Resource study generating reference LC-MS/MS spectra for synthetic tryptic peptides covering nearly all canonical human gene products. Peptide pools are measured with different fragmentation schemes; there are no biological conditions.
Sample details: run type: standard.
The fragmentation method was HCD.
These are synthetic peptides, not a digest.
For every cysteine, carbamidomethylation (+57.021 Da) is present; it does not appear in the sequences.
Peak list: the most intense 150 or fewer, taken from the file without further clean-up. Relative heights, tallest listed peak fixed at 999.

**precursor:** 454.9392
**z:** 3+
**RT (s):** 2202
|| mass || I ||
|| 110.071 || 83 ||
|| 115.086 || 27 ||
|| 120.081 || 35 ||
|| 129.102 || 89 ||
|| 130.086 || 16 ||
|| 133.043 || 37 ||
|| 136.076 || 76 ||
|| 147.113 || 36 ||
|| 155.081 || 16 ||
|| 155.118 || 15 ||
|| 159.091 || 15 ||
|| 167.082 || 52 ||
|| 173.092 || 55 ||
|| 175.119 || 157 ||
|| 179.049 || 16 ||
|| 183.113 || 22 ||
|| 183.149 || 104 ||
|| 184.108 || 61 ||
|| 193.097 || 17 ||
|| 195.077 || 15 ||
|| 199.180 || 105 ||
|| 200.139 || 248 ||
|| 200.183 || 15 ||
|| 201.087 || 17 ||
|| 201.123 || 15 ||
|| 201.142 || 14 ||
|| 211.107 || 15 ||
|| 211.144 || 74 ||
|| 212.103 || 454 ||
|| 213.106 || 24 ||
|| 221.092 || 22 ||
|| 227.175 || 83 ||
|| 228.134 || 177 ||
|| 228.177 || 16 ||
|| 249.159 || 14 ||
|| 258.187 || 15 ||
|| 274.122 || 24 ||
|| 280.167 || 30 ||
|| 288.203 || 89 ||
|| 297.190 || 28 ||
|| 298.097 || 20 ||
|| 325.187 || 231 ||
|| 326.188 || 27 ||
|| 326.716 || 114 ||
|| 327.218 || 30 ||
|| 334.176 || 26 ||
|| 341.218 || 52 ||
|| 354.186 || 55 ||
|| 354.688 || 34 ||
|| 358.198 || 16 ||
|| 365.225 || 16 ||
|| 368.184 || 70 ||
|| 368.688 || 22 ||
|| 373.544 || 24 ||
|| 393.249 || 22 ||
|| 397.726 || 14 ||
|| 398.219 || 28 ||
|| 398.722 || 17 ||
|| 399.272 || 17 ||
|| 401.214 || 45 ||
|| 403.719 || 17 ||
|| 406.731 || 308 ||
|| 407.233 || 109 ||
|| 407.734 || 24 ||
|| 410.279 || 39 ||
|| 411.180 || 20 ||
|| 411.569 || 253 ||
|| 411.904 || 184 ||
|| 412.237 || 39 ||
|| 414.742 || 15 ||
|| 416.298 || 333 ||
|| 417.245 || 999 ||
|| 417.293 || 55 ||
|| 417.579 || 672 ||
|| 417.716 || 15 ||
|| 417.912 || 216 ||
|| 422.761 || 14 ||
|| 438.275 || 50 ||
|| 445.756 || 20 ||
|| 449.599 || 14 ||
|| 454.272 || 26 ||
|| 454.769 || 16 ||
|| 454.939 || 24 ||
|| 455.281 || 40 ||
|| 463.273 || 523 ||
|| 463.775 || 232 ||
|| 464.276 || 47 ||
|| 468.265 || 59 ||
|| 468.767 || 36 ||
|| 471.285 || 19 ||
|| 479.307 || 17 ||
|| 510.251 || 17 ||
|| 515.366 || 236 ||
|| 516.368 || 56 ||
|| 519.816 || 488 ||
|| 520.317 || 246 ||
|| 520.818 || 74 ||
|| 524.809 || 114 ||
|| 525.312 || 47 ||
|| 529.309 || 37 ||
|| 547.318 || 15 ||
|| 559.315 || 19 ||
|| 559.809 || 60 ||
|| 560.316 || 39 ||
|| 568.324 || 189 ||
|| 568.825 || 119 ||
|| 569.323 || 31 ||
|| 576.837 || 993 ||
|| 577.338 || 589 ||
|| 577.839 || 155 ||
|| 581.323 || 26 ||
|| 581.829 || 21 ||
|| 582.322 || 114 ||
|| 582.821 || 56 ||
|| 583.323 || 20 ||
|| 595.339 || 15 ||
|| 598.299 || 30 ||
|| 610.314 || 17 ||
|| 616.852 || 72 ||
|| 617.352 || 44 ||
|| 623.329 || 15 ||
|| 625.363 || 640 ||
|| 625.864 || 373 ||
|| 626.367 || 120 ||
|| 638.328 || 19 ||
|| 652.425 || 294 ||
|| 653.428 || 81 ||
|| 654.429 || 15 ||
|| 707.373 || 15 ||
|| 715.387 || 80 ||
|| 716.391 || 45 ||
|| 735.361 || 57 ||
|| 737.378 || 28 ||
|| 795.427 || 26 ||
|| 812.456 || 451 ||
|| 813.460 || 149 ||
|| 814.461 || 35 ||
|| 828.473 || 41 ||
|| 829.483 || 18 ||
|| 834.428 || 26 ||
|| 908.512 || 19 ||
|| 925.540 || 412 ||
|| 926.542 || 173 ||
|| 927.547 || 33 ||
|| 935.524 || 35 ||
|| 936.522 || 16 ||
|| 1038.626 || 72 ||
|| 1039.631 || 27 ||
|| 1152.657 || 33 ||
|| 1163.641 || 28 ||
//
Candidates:
1) LPNILCHVKIR [very high, 99%]
Monoisotopic mass: 1361.7966 Da
Precursor error: -0.6 ppm
Cleavages seen: 10 of 10
Stretches of unproven order: none
Ions assigned: y10^3 = 417.245, y9^2 = 576.837, y10^3 M+1 = 417.579, y10^2 = 625.363, y9^2 M+1 = 577.338, y7^2 = 463.273, y8^2 = 519.816, internal PN = 212.103, y6 = 812.456, y7 = 925.540, y10^2 M+1 = 625.864, y3 = 416.298, y6^2 = 406.731, y5 = 652.425, y3-NH3^2 = 200.139, y8^2 M+1 = 520.317, y4 = 515.366, y7^2 M+1 = 463.775, b3 = 325.187, y10^3 M+2 = 417.912, y9-NH3^2 = 568.324, internal NI = 228.134, y7 M+1 = 926.542, y1 = 175.119, y9^2 M+2 = 577.839, y6 M+1 = 813.460, y10^2 M+2 = 626.367, y9-NH3^2 M+1 = 568.825, y5^2 = 326.716, y6^2 M+1 = 407.233, internal IL-CO = 199.180, a2 = 183.149, y2 = 288.203, imm H = 110.071, internal IL = 227.175, y5 M+1 = 653.428, y8^2 M+2 = 520.818, b2 = 211.144, y8 = 1038.626, y10-NH3^2 = 616.852, internal PN-CO = 184.108, internal PNILCH = 735.361, y4 M+1 = 516.368, internal NIL = 341.218, b4 = 438.275, y7^2 M+2 = 464.276, y10-NH3^2 M+1 = 617.352, a4 = 410.279, imm C(cam) = 133.043, y6 M+2 = 814.461, y9 = 1152.657, y7 M+2 = 927.547, y9-NH3^2 M+2 = 569.323, internal PNILC = 598.299, y5^2 M+1 = 327.218, a3 = 297.190, y6-NH3^2 = 398.219, y8 M+1 = 1039.631, b3 M+1 = 326.188, y6-NH3 = 795.427, internal PN M+1 = 213.106, internal LC = 274.122, precursor^3 = 454.939, y6^2 M+2 = 407.734, internal LCH = 411.180, internal CH = 298.097, y7-NH3 = 908.512, y3-NH3 = 399.272, y6-NH3^2 M+1 = 398.722, internal LCHV = 510.251, internal IL M+1 = 228.177, y5 M+2 = 654.429, internal IL-CO M+1 = 200.183, y4^2 = 258.187